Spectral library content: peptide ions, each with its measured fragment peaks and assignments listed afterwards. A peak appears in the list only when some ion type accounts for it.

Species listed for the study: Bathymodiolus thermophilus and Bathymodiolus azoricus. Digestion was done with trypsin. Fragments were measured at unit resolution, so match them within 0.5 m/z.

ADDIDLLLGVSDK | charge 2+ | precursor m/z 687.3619
mz[302.3]=7 <b3>
mz[349.3]=44 <y3>
mz[387.3]=5 <a4>
mz[448.3]=15 <y4>
mz[505.2]=100 <y5>
mz[506.2]=11 <y5 13C>
mz[530.3]=9 <b5>
mz[618.4]=58 <y6>
mz[619.4]=14 <y6 13C>
mz[625.3]=7 <b6-H2O>
mz[643.3]=28 <b6>
mz[644.3]=9 <b6 13C>
mz[731.5]=45 <y7>
mz[732.5]=15 <y7 13C>
mz[738.3]=11 <b7-H2O>
mz[756.4]=42 <b7>
mz[757.4]=14 <b7 13C>
mz[844.6]=13 <y8>
mz[845.6]=6 <y8 13C>
mz[851.5]=7 <b8-H2O>
mz[869.5]=61 <b8>
mz[870.7]=16 <b8 13C>
mz[959.6]=43 <y9>
mz[960.6]=22 <y9 13C>
mz[1008.6]=6 <b10-NH3>
mz[1025.5]=45 <b10>
mz[1026.5]=18 <b10 13C>
mz[1072.6]=12 <y10>
mz[1187.6]=8 <y11>
ID confidence: 0.99

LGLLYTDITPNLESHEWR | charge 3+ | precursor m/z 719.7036
mz[284.3]=6 <b3>
mz[369.4]=4 <a4>
mz[397.4]=3 <b4>
mz[532.4]=3 <a5>
mz[560.4]=4 <b5>
mz[561.4]=1 <b5 13C>
mz[584.5]=8 <y9++>
mz[635.0]=10 <y10++>
mz[643.5]=2 <b6-H2O>
mz[663.2]=5 <y16+++>
mz[691.6]=11 <y11++>
mz[749.1]=19 <y12++>
mz[799.6]=58 <y13++>
mz[872.2]=12 <y14-H2O++>
mz[881.2]=100 <y14++>
mz[928.8]=4 <y15-H2O++>
mz[937.7]=37 <y15++>
mz[994.3]=4 <y16++>
mz[1022.7]=9 <y17++>
mz[1167.6]=3 <y9>
mz[1168.6]=2 <y9 13C>
ID confidence: 0.99

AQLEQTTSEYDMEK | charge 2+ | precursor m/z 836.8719
mz[258.2]=14 <y2-H2O>
mz[313.3]=14 <b3>
mz[407.3]=18 <y3>
mz[442.3]=24 <b4>
mz[522.2]=36 <y4>
mz[570.3]=29 <b5>
mz[671.3]=22 <b6>
mz[685.3]=36 <y5>
mz[686.3]=18 <y5 13C>
mz[737.4]=78 <y12++>
mz[754.4]=12 <b7-H2O>
mz[755.4]=24 <b7-NH3>
mz[801.4]=15 <y13++>
mz[814.4]=37 <y6>
mz[828.1]=49 <prec-H2O++>
mz[901.4]=79 <y7>
mz[902.3]=23 <y7 13C>
mz[988.5]=11 <b9>
mz[1002.5]=73 <y8>
mz[1003.5]=36 <y8 13C>
mz[1103.4]=100 <y9>
mz[1104.4]=45 <y9 13C>
mz[1151.6]=14 <b10>
mz[1231.5]=83 <y10>
mz[1232.6]=34 <y10 13C>
mz[1266.7]=14 <b11>
mz[1267.6]=11 <b11 13C>
mz[1360.6]=61 <y11>
mz[1361.6]=30 <y11 13C>
mz[1473.7]=73 <y12>
mz[1474.6]=29 <y12 13C>
mz[1526.6]=17 <b13>
ID confidence: 0.99

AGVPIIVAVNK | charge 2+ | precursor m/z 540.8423
mz[228.2]=5 <b3>
mz[427.5]=100 <y8++>
mz[530.4]=3 <y5>
mz[551.5]=2 <b6>
mz[650.5]=5 <b7>
mz[756.6]=2 <y7>
mz[853.6]=33 <y8>
mz[854.7]=12 <y8 13C>
ID confidence: 0.99